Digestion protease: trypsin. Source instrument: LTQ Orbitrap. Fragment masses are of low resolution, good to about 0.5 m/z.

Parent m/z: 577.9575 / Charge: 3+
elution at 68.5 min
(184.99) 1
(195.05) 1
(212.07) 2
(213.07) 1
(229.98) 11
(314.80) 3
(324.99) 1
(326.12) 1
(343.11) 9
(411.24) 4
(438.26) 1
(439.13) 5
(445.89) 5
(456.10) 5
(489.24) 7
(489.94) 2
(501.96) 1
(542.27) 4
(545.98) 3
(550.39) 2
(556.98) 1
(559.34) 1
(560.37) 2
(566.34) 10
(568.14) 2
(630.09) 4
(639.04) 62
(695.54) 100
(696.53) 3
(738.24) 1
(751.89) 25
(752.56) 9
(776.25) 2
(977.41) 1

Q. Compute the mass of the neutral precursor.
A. 1730.851 Da, calculated as (m/z − 1.00728) × 3.

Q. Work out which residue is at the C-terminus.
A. Lysine, written K.

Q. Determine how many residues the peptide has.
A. Length: 15 residues.

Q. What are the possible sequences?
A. {"DNIIEGISNPEM[+15.9949]QKK": "98%"}

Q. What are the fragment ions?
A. 229.98 -> b2, 343.11 -> b3, 439.13 -> b4-NH3, 445.89 -> y7^2, 456.10 -> b4, 489.24 -> y8^2, 545.98 -> y9^2, 550.39 -> y4, 568.14 -> b5-NH3, 639.04 -> y11^2, 695.54 -> y12^2, 751.89 -> y13^2, 776.25 -> y6, 977.41 -> y8

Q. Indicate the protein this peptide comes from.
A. Spider silk-constituting element SpiCE-NMa1 (SpiCE-NMa1, A0A8X6WFD3), residues 72 to 86.

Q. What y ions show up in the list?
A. y4, y6, y7, y8, y9, y11, y12 and y13.

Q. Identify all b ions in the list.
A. b2, b3 and b4.